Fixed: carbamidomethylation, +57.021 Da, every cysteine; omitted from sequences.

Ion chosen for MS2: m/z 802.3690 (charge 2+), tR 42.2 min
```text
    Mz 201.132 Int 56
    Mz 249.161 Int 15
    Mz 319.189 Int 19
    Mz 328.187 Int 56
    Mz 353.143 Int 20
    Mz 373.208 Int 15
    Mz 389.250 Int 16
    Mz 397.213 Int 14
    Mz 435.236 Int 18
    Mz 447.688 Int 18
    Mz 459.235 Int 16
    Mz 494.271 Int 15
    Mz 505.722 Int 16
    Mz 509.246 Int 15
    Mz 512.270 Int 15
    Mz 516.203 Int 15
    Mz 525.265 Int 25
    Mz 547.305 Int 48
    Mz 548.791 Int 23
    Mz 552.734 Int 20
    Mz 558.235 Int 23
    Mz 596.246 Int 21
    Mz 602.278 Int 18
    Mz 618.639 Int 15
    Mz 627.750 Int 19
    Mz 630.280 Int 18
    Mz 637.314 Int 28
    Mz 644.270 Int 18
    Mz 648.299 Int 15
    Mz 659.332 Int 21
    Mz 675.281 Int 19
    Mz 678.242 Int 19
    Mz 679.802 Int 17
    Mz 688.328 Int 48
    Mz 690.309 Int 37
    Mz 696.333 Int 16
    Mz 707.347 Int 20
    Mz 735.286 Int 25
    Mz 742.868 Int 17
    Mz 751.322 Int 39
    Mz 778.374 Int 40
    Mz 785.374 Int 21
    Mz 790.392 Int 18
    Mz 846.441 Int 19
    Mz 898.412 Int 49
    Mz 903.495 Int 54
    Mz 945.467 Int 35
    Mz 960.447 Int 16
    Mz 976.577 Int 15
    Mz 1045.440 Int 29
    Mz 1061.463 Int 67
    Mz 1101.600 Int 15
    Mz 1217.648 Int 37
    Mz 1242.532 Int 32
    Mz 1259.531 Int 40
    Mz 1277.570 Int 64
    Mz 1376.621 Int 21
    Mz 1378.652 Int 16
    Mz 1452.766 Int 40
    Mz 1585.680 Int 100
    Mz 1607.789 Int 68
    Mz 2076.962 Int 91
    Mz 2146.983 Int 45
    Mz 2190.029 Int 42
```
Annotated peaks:
328.187 b3
397.213 b4-H2O
435.236 y3
525.265 b5-H2O
630.280 y10-NH3++
679.802 y11-NH3++
688.328 y11++
751.322 y6
898.412 y7
1061.463 y8
1259.531 y10-NH3
Proposed peptides:
  DIVSQYFDNSYPR (very strong)
Monoisotopic mass: 1602.7314 Da
Bonds covered: 6 of 12
Measured neutral mass: 1602.723 Da
Stretches of unproven order: D1-I2, S4-Q5, D8-S10, Y11-R13

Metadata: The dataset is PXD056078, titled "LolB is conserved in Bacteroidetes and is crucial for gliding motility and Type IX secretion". In terms of species, the sample is from Flavobacterium johnsoniae. Digestion was done with trypsin. Note that the instrument was timsTOF Pro.